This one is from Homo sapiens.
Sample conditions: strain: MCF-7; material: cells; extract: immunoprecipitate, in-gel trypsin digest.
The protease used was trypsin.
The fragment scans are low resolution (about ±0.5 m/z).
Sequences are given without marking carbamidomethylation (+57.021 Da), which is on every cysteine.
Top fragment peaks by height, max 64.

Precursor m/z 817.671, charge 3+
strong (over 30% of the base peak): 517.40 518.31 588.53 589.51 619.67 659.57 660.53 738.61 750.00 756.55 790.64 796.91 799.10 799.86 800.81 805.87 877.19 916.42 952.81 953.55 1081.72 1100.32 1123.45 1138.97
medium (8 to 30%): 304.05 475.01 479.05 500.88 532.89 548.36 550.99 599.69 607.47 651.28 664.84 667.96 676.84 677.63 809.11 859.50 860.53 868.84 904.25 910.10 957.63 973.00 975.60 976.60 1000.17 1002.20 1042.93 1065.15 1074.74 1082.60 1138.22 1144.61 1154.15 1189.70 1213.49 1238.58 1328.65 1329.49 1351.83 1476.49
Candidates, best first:
#1 CTDKGVESVFDIM(ox)EM(ox)EDEER (prob. 99%)
Formula: C98H155N25O42S3
Cleavages seen: 10 of 19
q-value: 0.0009
From protein: U5 small nuclear ribonucleoprotein 200 kDa helicase (SNRNP200, O75643)
Residues: 1974-1993
Organism: Homo sapiens
Peak assignments:
304.05,y2
548.36,y4
550.99,y8++
607.47,y9++
619.67,b11++
664.84,y10++
738.61,y11++
750.00,b13++
790.64,b7
859.50,b8-H2O
860.53,b8-H2O isotope
877.19,b8
952.81,b16++
953.55,y7
1074.74,b18++
1100.32,y8
1123.45,b10
1138.97,b19++
1213.49,y9
1238.58,b11
1328.65,y10
1329.49,y10 isotope
1351.83,b12